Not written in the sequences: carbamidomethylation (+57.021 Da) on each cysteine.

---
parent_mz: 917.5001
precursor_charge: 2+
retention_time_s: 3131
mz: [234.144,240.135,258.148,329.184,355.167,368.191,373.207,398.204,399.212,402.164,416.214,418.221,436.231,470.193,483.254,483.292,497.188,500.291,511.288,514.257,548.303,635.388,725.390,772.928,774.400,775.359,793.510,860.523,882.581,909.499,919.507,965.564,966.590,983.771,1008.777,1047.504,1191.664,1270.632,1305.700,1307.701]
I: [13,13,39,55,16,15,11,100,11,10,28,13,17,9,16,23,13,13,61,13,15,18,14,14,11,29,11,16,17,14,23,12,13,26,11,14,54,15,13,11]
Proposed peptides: {"(carb)-TLASLNPESSLFIIASK": "40%"}
Peak labels: y2 234.144, b2-H2O 240.135, b2 258.148, b3 329.184, b4-H2O 398.204, b4 416.214, y9^2 483.292, b5-H2O 511.288, y8-H2O 860.523, y9 965.564, y11 1191.664, y12 1305.700

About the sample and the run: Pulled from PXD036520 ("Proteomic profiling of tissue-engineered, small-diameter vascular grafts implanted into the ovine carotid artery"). Derived from Ovis aries. Proteomic profiling of biodegradable small-diameter tissue-engineered vascular grafts explanted from the sheep carotid artery after long-term implantation, to find molecular signatures of graft remodelling or failure. Grafts are compared with intact contralateral carotid arteries from the same animals. Protease used: trypsin. Instrument for these spectra: timsTOF Pro.